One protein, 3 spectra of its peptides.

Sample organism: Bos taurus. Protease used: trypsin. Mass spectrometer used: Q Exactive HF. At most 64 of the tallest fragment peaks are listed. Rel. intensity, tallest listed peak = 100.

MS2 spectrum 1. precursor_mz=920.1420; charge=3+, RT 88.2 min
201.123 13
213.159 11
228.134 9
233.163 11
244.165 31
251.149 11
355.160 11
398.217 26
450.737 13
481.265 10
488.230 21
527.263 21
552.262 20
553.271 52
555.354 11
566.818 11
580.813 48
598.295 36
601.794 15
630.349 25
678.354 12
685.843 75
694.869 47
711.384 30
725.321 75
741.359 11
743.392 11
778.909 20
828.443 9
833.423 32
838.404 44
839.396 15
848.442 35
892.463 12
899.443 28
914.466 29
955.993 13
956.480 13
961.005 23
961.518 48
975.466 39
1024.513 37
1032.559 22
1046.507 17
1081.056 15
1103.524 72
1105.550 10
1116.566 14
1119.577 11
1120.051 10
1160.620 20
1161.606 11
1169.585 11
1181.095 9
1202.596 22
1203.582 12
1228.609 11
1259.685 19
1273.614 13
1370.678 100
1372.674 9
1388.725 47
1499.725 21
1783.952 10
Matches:
  IFHEALHLAQVEPAVGAHIGDSYQR, 99%
Annotation: y4 at 553.271; y6 at 725.321; y7 at 838.404; y8 at 975.466; y8^2 at 488.230; y9 at 1046.507; y10 at 1103.524; y10^2 at 552.262; y11 at 1202.596; y11^2 at 601.794; y12 at 1273.614; y13 at 1370.678; y13^2 at 685.843; y14 at 1499.725; y17^2 at 899.443; y18^2 at 955.993; y19^2 at 1024.513; y20^2 at 1081.056; y21^2 at 1116.566; y22^2 at 1181.095; y23^3 at 833.423; b3 at 398.217; b4 at 527.263; b5 at 598.295; b6 at 711.384; b7 at 848.442; b8 at 961.518; b8^2 at 481.265; b9 at 1032.559; b10 at 1160.620; b10^2 at 580.813; b11 at 1259.685; b11^2 at 630.349; b12 at 1388.725; b12^2 at 694.869; b13^2 at 743.392; b14^2 at 778.909; b15^2 at 828.443; b17 at 1783.952; b17^2 at 892.463; b18^2 at 961.005; b23^2 at 1228.609; y14-H2O^2 at 741.359; a2 at 233.163; precursor-NH3^3 at 914.466; internal QV at 228.134; internal LH at 251.149

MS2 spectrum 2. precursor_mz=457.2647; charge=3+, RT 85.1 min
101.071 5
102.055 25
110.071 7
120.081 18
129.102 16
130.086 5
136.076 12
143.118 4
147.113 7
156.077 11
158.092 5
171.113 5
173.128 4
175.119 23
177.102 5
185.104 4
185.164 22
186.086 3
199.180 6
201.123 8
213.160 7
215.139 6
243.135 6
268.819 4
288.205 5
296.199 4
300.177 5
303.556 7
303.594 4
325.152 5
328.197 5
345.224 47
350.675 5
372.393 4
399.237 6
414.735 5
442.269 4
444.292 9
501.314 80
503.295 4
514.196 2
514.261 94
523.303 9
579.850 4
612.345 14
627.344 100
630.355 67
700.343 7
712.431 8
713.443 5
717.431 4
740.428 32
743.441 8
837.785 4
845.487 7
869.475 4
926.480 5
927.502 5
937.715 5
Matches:
  RLEDILEGVGLR, 99%
Annotation: y1 at 175.119; y2 at 288.205; y3 at 345.224; y4 at 444.292; y5 at 501.314; y6 at 630.355; y7 at 743.441; b3 at 399.237; b4 at 514.261; b5 at 627.344; b6 at 740.428; b7 at 869.475; y1-NH3 at 158.092; y3-NH3 at 328.197; y6-H2O at 612.345; a6 at 712.431; internal GL-CO at 143.118; internal GL at 171.113; internal LE-CO at 215.139; internal LE at 243.135; immonium E at 102.055

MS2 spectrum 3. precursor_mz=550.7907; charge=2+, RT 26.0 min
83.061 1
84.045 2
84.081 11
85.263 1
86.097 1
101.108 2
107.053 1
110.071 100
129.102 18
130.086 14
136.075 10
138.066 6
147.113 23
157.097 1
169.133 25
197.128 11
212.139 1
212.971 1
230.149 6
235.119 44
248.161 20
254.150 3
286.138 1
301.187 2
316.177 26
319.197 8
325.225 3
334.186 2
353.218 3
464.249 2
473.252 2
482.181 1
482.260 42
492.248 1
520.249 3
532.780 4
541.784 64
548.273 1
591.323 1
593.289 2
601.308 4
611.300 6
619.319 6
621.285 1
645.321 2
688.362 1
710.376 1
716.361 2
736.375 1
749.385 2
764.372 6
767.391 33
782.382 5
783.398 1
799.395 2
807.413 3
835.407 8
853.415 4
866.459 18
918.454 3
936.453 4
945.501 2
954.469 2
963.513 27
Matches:
  HPVGVEYATK, 99%
Annotation: y1 at 147.113; y2 at 248.161; y3 at 319.197; y4 at 482.260; y5 at 611.300; y6 at 710.376; y7 at 767.391; y8 at 866.459; y9 at 963.513; b2 at 235.119; b3 at 334.186; b6 at 619.319; b7 at 782.382; b8 at 853.415; b9 at 954.469; y1-H2O at 129.102; y1-NH3 at 130.086; y2-H2O at 230.149; y3-H2O at 301.187; y4-H2O at 464.249; y5-H2O at 593.289; y7-H2O at 749.385; y9-H2O at 945.501; y9-H2O^2 at 473.252; b3-H2O at 316.177; b6-H2O at 601.308; b7-H2O at 764.372; b8-H2O at 835.407; b9-H2O at 936.453; a6 at 591.323; precursor-H2O^2 at 541.784; internal VG at 157.097; internal PV-CO at 169.133; internal PV at 197.128; internal PVG at 254.150; internal GVE at 286.138; internal PVGV at 353.218; internal PVGVEY at 645.321; immonium E-H2O at 84.045; immonium K-NH3 at 84.081; immonium K at 101.108; immonium H at 110.071; immonium Y at 136.075

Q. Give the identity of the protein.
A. Haloacid dehalogenase-like hydrolase domain-containing protein 3 (HDHD3, Q5E9D6).

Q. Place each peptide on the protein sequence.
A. HPVGVEYATK (23-32), RLEDILEGVGLR (140-151), IFHEALHLAQVEPAVGAHIGDSYQR (172-196).

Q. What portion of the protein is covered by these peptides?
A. 47 of 251 residues, which is 19%.